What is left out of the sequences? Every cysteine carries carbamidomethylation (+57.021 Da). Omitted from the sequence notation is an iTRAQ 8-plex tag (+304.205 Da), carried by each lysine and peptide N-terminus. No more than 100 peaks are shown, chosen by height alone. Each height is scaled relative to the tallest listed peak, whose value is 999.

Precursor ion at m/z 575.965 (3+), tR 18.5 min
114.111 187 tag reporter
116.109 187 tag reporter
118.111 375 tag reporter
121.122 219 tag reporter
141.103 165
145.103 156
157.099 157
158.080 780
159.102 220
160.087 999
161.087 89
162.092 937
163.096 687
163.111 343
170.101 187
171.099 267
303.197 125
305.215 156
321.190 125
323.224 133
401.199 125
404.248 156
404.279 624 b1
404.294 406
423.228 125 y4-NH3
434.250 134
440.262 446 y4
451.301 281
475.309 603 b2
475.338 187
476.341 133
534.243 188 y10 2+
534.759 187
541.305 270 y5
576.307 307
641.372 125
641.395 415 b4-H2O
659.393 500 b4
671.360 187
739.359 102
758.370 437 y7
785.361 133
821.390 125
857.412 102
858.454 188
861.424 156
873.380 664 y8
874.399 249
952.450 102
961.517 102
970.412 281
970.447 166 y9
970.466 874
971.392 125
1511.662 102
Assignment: VAPSPPDGCTPPAR (confidence 0.99)
Formula: C67[13C]7H120N21[15N]O23S | Bonds covered: 8 of 13 | Protein's organism: Felis catus | Observed mass: 1724.873 Da | Order taken from the database: P3-S4, G8-C9, P11-R14

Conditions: Origin (species): Felis catus. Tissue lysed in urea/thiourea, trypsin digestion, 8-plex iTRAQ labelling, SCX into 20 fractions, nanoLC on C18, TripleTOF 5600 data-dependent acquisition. Sample conditions: time: 7 days post-infection. Proteins were cut into peptides with trypsin. Run on TripleTOF 5600.